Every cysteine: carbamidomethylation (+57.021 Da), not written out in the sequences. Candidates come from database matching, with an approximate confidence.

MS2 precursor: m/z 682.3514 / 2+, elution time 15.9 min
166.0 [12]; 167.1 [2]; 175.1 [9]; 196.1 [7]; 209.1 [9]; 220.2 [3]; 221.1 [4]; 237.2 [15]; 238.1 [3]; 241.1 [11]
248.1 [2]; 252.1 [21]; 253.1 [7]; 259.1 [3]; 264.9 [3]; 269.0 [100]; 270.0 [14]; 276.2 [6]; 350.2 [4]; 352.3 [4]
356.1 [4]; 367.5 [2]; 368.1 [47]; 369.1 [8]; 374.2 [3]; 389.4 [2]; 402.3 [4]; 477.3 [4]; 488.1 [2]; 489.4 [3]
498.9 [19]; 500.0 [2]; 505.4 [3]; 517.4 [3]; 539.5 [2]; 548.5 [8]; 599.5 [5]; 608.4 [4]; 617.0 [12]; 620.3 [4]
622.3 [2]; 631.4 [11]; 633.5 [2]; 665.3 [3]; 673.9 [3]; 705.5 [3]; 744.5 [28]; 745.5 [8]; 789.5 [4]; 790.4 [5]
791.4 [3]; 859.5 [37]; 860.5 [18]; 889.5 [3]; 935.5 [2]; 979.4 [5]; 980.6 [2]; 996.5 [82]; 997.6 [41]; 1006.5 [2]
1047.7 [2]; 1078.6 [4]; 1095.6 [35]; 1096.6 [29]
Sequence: MHVHN[Deamidated]INQITR (0.99)
Modifications: deamidation on N5 | Molecular formula: C57H94N20O17S | Theoretical neutral mass: 1362.6827 Da | Share of listed intensity explained: 78% | Bond coverage: 10 of 10 | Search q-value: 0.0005 | Precursor neutral mass: 1362.688 Da | Residues the ladder does not order: none
Peaks accounted for: y1 at 175.1, a2 at 241.1, b2-NH3 at 252.1, b2 at 269.0, y2 at 276.2, b3-H2O at 350.2, b3 at 368.1, b3 isotope at 369.1, y3 at 389.4, a4 at 477.3, y8++ at 498.9, b4 at 505.4, y4 at 517.4, y10++ at 617.0, b5 at 620.3, y5 at 631.4, y6 at 744.5, y6 isotope at 745.5, y7 at 859.5, y7 isotope at 860.5, y8-NH3 at 979.4, y8-NH3 isotope at 980.6, y8 at 996.5, y8 isotope at 997.6, y9-NH3 at 1078.6, y9 at 1095.6, y9 isotope at 1096.6

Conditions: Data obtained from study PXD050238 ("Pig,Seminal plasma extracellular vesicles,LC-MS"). Source organism: Sus scrofa domesticus. Sample conditions: strain: Yorkshire; material: seminal plasma extracellular vesicles; extract: ultracentrifugation-isolated vesicles, urea lysis, FASP trypsin digest. Protease used: trypsin. The fragmentation method was HCD, and the measurements were made on Orbitrap Fusion. The fragment scans are low resolution (about ±0.5 m/z).